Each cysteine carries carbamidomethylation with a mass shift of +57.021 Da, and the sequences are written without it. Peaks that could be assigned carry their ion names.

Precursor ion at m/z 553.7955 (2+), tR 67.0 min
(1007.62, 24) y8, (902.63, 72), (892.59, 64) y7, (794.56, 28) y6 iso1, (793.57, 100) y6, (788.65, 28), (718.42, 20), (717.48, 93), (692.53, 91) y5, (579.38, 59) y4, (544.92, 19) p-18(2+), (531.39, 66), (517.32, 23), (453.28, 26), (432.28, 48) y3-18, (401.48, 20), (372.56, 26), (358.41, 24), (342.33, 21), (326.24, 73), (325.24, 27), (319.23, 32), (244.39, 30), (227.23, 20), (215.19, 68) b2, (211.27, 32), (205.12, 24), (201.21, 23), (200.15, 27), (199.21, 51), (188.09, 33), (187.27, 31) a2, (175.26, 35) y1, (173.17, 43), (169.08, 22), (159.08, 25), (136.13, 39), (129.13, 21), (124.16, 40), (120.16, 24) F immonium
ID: VDVTLEQFR, 0.99
Mods: none | Calculated mass: 1105.5768 Da | Explained intensity: 38% | Bond coverage: 6 of 8 | Taxon: Deinococcus radiodurans | Residues whose order the peaks leave open: E6-F8

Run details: Digestion of the proteins employed trypsin. The data were collected using HCD fragmentation. MS2 resolution: low (0.5 m/z tolerance).